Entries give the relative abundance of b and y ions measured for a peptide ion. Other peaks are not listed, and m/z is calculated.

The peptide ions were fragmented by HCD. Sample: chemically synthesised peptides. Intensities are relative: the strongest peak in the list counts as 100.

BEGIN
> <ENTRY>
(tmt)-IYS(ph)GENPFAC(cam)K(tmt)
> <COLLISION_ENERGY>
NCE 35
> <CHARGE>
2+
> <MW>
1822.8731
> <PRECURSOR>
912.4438
|Peak m/z|Relative intensity [%]|assignment|
|-----|-----|-----|
|343.254|100|b1|
|376.276|64|y1|
|506.318|34|b2|
|536.306|53|y2|
|607.344|44|y3|
|754.412|11|y4|
|851.465|93|y5|
|965.508|26|y6|
|973.423|6|b6|
|1094.550|4|y7|
|1151.572|23|y8|
END

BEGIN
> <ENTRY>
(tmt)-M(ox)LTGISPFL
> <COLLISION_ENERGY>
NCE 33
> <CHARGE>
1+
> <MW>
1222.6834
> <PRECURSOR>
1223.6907
|Peak m/z|Relative intensity [%]|assignment|
|-----|-----|-----|
|279.170|14|y2|
|376.223|51|y3|
|377.206|63|b1|
|463.255|28|y4|
|490.290|40|b2|
|591.337|47|b3|
|648.359|90|b4|
|734.408|5|y7|
|761.443|100|b5|
|847.492|4|y8|
|848.475|85|b6|
|945.528|2|b7|
|1092.596|9|b8|
END

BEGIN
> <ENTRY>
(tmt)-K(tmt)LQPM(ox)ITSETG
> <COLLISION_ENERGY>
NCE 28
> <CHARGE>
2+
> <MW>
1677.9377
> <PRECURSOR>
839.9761
|Peak m/z|Relative intensity [%]|assignment|
|-----|-----|-----|
|177.087|8|y2|
|306.130|2|y3|
|393.162|1|y4|
|494.209|6|y5|
|536.833|38|b5++|
|587.428|13|b1|
|593.375|53|b6++|
|607.293|2|y6|
|643.899|67|b7++|
|687.415|34|b8++|
|700.512|12|b2|
|751.936|100|b9++|
|802.460|59|b10++|
|828.571|67|b3|
|851.382|21|y8|
|1072.659|4|b5|
|1185.743|7|b6|
|1286.791|3|b7|
|1373.823|1|b8|
END

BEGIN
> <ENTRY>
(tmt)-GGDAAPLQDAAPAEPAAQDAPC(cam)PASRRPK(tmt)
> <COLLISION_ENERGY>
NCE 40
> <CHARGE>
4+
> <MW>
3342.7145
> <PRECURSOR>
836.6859
|Peak m/z|Relative intensity [%]|assignment|
|-----|-----|-----|
|456.929|3|y10+++|
|459.240|17|b3|
|473.328|5|y2|
|520.830|1|y7++|
|530.277|24|b4|
|601.314|100|b5|
|617.667|5|y15+++|
|629.430|1|y3|
|649.372|5|y9++|
|684.890|47|y10++|
|698.367|4|b6|
|716.711|3|y18+++|
|742.404|2|y11++|
|806.433|2|y12++|
|811.451|15|b7|
|841.952|4|y13++|
|877.470|3|y14++|
|925.996|31|y15++|
|939.510|3|b8|
|990.518|4|y16++|
|1026.036|5|y17++|
|1054.537|9|b9|
|1074.563|35|y18++|
|1110.081|5|y19++|
|1125.574|6|b10|
|1145.600|5|y20++|
|1196.611|6|b11|
|1203.113|4|y21++|
|1297.736|1|y9|
|1368.773|4|y10|
END

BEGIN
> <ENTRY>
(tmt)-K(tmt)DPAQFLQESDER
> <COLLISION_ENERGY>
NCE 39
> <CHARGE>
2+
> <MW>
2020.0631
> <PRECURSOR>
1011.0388
|Peak m/z|Relative intensity [%]|assignment|
|-----|-----|-----|
|175.119|47|y1|
|304.162|100|y2|
|419.188|3|y3|
|506.221|12|y4|
|573.340|14|b6++|
|587.428|25|b1|
|629.882|3|b7++|
|635.263|4|y5|
|693.911|1|b8++|
|702.455|66|b2|
|763.322|4|y6|
|799.508|1|b3|
|870.545|5|b4|
|876.406|5|y7|
|998.604|11|b5|
|1023.474|4|y8|
|1151.533|2|y9|
|1222.570|2|y10|
|1319.623|72|y11|
|1434.650|2|y12|
|1717.916|1|b11|
|1846.959|3|b12|
END